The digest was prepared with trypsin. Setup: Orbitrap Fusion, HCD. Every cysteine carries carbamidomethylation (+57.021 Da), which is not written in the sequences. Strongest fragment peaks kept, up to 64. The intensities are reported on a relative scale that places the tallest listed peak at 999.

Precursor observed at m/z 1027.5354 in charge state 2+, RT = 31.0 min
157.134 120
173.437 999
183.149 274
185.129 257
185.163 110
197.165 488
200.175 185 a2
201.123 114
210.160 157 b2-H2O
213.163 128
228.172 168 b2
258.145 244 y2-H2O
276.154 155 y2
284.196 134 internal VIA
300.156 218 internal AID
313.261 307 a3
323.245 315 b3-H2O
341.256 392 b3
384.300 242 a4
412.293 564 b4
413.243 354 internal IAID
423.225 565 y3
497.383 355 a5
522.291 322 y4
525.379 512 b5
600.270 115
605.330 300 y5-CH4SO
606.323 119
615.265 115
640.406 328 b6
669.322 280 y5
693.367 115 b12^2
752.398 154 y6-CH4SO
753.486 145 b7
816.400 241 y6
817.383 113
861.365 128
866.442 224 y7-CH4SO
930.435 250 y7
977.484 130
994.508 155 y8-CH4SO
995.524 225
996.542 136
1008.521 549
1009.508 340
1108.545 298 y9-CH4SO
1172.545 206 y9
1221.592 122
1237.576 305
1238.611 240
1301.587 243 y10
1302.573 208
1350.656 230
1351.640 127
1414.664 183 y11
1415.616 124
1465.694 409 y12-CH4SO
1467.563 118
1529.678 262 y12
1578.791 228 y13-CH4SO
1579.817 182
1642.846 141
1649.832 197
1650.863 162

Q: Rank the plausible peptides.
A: KVIAIDIENQNFM[Oxidation]VFEK
Est. probability: 99%

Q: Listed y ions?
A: y2, y3, y4, y5, y6, y7, y9, y10, y11 and y12.

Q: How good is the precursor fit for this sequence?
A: Computed m/z 1027.5350, giving +0.4 ppm error.

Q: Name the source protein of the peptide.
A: SH3b domain-containing protein (HMPREF0397_0745, D5RC10), residues 248 to 264.